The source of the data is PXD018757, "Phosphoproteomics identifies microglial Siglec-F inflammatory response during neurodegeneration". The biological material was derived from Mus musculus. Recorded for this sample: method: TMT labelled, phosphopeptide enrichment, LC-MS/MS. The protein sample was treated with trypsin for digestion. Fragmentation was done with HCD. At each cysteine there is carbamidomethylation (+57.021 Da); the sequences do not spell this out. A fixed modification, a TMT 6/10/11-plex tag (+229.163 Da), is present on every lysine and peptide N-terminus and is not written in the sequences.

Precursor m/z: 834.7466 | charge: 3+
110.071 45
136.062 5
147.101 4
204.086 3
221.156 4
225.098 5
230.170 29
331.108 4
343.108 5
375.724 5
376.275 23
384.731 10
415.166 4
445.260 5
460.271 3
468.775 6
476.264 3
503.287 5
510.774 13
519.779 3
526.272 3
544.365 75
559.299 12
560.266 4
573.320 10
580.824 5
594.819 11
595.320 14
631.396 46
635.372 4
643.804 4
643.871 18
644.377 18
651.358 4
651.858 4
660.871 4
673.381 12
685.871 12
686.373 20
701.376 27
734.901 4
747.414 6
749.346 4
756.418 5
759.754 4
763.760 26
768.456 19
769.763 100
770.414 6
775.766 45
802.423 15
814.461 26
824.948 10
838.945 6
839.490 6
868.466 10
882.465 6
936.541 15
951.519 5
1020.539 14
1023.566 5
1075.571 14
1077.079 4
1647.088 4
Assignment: SQQQLHS(ph)PALS(ph)PAHSPAK, very strong
Molecular formula: C97[13C]8H172N28[15N]2O36P2
Monoisotopic mass: 2501.2235 Da
Precursor error: -2.2 ppm
Explained intensity: 57%
From protein: Protein bassoon (Bsn, O88737)
Protein positions: 235-252
Observed mass: 2501.218 Da
Residues whose order the peaks leave open: S1-Q2, S7-A9, L10-S11, P16-A17
Fragment matches: {"376.28": "y1 +K", "544.37": "y3 +PA", "631.40": "y4 +S", "768.46": "y5 +H", "384.73": "y5^2+", "839.49": "y6 +A", "936.54": "y7 +P", "468.78": "y7^2+", "445.26": "b2 +SQ", "573.32": "b3 +Q", "701.38": "b4 +Q", "814.46": "b5 +L", "951.52": "b6 +H", "476.26": "b6^2+", "643.80": "b9^2+ +S(ph)PA", "375.72": "y5-H2O^2+", "503.29": "y8-H3PO4^2+", "643.87": "y11-H3PO4^2+", "1020.54": "b7-H3PO4", "510.77": "b7-H3PO4^2+", "559.30": "b8-H3PO4^2+", "594.82": "b9-H3PO4^2+", "651.36": "b10-H3PO4^2+", "673.38": "a4", "225.10": "HS internal", "110.07": "H immonium", "230.17": "tag ion", "595.32": "b9-H3PO4^2+ iso1", "644.38": "y11-H3PO4^2+ iso1", "651.86": "b10-H3PO4^2+ iso1"}